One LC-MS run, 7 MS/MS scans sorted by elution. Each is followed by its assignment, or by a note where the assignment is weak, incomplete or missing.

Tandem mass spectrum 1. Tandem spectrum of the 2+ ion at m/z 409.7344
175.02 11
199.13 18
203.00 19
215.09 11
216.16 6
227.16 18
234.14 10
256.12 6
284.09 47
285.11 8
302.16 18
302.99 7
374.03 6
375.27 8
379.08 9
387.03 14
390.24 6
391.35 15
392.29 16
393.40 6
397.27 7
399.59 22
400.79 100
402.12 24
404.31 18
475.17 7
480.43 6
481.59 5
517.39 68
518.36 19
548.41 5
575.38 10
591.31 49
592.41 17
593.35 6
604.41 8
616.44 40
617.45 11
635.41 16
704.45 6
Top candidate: DSVIGLSK [favoured, 80%]; none of these [outside chance, 20%]
Fragment matches: 234.14: y2, 404.31: y4, 517.39: y5, 616.44: y6, 203.00: b2, 302.16: b3, 284.09: b3-18, 397.27: b4-18, 175.02: a2, 400.79: precursor-18^2, 518.36: y5 iso1, 617.45: y6 iso1

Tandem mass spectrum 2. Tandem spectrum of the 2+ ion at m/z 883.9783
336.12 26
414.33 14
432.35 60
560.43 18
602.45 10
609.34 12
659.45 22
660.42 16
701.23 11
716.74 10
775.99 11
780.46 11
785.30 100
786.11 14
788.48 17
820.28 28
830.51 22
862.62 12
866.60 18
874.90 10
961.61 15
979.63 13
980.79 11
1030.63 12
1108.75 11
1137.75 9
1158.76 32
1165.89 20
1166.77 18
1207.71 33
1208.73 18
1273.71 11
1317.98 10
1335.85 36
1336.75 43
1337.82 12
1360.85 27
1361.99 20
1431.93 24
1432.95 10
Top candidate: VVHASDK[+42.0106]TVEVKPGMK [probable, 85%]; VVHASDKTVEVK[+42.0106]PGMK [outside chance, 10%]
Same sequence; the site is what is uncertain.
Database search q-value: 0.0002
Fragment matches for the first candidate: 432.35: y4, 560.43: y5, 659.45: y6, 788.48: y7, 1158.76: y10, 1273.71: y11, 1360.85: y12, 1431.93: y13, 716.74: y13^2, 785.30: y14^2, 609.34: b6, 979.63: b9, 1108.75: b10, 1207.71: b11, 1335.85: b12, 414.33: y4-18, 775.99: y14-18^2, 862.62: b8-18, 961.61: b9-18, 874.90: precursor-18^2, 1208.73: b11 iso1, 1361.99: y12 iso1

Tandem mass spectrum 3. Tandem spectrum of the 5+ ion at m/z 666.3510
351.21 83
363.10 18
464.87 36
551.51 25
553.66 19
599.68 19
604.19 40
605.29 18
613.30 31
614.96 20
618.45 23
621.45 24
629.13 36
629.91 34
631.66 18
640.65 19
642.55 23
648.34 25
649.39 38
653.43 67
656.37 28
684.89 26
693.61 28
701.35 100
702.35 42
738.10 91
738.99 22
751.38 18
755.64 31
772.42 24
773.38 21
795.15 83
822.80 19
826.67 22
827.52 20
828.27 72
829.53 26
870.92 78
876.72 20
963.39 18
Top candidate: QNHPESGEVTVRVVHASDKTVEVKPGMK[+42.0106]AR [probable, 90%]
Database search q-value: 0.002
Fragment matches: 604.19: y5, 701.35: y6, 351.21: y6^2, 829.53: y7, 464.87: y8^2, 599.68: y16^3, 870.92: b16^2, 876.72: b24^3, 363.10: b3-17, 826.67: b15-18^2, 605.29: y5 iso1, 702.35: y6 iso1

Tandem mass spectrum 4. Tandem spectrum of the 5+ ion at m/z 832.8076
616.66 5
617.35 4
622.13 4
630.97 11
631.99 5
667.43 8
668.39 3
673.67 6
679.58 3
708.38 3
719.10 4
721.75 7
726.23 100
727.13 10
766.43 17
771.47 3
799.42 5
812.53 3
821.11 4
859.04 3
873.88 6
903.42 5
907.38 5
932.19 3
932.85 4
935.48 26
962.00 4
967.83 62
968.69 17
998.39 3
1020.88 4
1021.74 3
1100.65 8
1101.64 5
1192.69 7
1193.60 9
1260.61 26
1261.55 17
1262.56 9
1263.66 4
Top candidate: not identified

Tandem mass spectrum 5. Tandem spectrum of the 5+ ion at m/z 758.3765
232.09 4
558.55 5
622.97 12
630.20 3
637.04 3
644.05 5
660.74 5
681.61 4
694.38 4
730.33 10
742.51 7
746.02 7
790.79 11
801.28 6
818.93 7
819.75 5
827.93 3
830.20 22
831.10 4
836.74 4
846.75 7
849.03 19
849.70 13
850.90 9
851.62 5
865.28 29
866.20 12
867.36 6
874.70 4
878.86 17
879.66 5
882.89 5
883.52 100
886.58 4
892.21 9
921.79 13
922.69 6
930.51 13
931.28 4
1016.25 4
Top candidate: C[+57.0215]VEQIIEKDEGPFYTHLGAGPNVAAIREIM[+15.9949]EER [probable, 90%]
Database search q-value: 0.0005
Fragment matches: 865.28: y16^2, 921.79: y17^2, 830.20: y22^3, 849.03: y23^3, 892.21: y24^3, 930.51: y25^3, 630.20: b5, 622.97: b10^2, 730.33: b19^3, 232.09: a2

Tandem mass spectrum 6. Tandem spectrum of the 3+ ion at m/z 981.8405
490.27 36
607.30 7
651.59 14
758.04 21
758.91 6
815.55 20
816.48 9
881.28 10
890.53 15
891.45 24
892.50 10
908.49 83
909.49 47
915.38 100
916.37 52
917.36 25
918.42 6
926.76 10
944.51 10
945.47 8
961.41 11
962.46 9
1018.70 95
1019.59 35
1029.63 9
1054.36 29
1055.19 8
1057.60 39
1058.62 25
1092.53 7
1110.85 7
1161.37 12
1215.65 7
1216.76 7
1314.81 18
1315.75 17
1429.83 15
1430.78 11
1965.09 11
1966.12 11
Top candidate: LIAGPAANSLPPIVDPDPLIPC[+57.0215]DLM[+15.9949]DGR [probable, 90%]
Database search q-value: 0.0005
Fragment matches: 607.30: y5, 490.27: y8^2, 1092.53: y9, 758.04: y13^2, 815.55: y14^2, 1018.70: y18^2, 908.49: b10, 1215.65: b13, 1314.81: b14, 1429.83: b15, 926.76: b19^2, 1965.09: b20, 890.53: b10-18, 891.45: b10-17, 892.50: b10-17 iso1, 909.49: b10 iso1, 1315.75: b14 iso1, 1430.78: b15 iso1, 1966.12: b20 iso1

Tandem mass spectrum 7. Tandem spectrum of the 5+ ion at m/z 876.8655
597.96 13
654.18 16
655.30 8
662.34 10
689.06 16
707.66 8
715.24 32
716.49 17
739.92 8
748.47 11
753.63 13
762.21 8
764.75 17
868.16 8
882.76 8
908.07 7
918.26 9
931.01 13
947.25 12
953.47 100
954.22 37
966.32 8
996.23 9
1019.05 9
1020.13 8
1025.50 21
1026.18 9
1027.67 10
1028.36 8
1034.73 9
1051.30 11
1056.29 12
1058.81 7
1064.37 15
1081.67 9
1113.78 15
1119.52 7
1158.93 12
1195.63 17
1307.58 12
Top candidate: not identified

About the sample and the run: Protease for the digest: trypsin. The mass spectrometer used was LTQ Orbitrap Elite, with CID as the fragmentation method. Fragment m/z values are accurate only to about 0.5.